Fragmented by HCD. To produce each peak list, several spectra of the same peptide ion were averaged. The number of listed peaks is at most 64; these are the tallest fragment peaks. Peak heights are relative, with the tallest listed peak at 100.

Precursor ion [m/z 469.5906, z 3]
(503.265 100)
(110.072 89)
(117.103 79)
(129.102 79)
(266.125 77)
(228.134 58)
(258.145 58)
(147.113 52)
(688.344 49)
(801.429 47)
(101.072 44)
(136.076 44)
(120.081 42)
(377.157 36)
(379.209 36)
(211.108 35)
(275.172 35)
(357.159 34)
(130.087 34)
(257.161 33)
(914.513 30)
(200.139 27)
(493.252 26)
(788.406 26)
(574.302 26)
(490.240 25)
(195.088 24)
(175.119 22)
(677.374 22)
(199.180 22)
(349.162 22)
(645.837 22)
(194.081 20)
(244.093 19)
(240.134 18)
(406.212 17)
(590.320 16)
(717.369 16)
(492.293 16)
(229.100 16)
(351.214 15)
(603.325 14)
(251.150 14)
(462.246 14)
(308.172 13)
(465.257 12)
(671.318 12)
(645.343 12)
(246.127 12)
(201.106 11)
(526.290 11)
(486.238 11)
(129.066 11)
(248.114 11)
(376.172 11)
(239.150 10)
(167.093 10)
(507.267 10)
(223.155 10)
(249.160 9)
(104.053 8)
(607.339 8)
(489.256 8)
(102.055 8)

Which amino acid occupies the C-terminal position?
K = lysine.

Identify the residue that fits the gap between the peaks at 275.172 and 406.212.
The step is 131.040; methionine (M) has residue mass 131.040 and matches it.

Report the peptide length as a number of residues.
Its length is 13 residues.

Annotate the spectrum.
- 147.113: y1
- 275.172: y2
- 406.212: y3
- 503.265: y4
- 574.302: y5
- 688.344: y6
- 801.429: y7
- 914.513: y8
- 526.290: y9^2+
- 590.320: y11^2+
- 228.134: b2
- 493.252: b5
- 129.102: y1-H2O
- 130.087: y1-NH3
- 257.161: y2-H2O
- 258.145: y2-NH3
- 486.238: y4-NH3
- 671.318: y6-NH3
- 645.837: y12-NH3^2+
- 211.108: b2-NH3
- 200.139: a2
- 465.257: a5
- 129.066: internal AG
- 167.093: internal GH-CO
- 195.088: internal GH
- 201.106: internal PM-CO
- 223.155: internal HL-CO
- 229.100: internal PM
- 251.150: internal HL
- 266.125: internal AGH
- 308.172: internal GHL
- 357.159: internal PMQ
- 379.209: internal AGHL
- 101.072: imm. Q
- 104.053: imm. M
- 110.072: imm. H

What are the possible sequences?
VQAGHLINAPMQK [almost certain, 99%]

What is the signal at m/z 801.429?
The peak at m/z 801.429 comes from y7, that is, the last 7 residues (INAPMQK), charge 1+.

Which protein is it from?
Zinc import ATP-binding protein ZnuC (znuC, P0A9X1), residues 108 to 120.